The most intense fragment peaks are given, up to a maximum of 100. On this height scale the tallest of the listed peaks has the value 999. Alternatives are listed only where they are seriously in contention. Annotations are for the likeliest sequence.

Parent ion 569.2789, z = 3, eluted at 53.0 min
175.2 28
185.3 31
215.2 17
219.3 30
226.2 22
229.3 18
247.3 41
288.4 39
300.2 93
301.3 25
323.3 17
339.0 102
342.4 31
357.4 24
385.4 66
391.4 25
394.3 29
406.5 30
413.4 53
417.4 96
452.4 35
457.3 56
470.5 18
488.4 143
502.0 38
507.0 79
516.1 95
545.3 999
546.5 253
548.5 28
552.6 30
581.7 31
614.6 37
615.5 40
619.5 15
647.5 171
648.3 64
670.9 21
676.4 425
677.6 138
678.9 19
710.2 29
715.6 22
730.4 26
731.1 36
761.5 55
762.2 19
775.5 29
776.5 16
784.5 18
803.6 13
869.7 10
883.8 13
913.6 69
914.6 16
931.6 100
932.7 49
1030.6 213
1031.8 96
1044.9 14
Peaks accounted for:
y1 175.2
y2 288.4
y6 775.5
b10 931.6
b14++ 710.2
b8-H2O++ 357.4
y8++ or y14+++ 488.4
y4 or b6 545.3
y6 isotope 776.5
b10 isotope 932.7
Candidate: [+42.0106]-MASAAAGEAEETTRLR
Certainty: strong
Modifications: acetylation on the N-terminus
Formula: C68H116N22O27S
Mass error: +2.8 ppm
Cleavages seen: 3 of 15
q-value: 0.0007
Neutral mass: 1704.815 Da
Order not fixed by the main ion series: M1-E10, E11-R14

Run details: Proteins were subjected to digestion with trypsin. Expect fragment mass errors of up to 0.5 m/z.